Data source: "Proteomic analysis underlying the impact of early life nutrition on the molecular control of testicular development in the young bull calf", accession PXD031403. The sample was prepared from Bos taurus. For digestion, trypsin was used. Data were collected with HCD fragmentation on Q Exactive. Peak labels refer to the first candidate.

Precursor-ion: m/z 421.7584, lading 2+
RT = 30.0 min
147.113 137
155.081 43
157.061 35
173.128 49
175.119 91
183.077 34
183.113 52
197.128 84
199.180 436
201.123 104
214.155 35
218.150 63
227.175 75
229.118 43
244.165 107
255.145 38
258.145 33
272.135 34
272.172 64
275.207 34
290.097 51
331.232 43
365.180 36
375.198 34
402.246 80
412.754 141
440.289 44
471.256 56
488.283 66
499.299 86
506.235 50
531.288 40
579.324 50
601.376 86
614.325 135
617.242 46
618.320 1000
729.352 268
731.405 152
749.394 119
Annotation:
* 147.113 = y1
* 214.155 = a2
* 412.754 = precursor-H2O++
* 471.256 = y4-NH3
* 488.283 = y4
* 579.324 = b5-H2O
* 601.376 = y5
Possible identities:
- QLIQNVK 0.90
Modifications: none
Calculated mass: 841.5022 Da
Error: +0.1 ppm
Matched intensity: 14%
Bonds covered: 3 of 6
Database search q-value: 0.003
Source protein: Laminin subunit beta-2 (LAMB2, E1BDK6)
Protein positions: 1518-1524
Organism: Bos taurus
Residues whose order the peaks leave open: Q1-L2, Q4-V6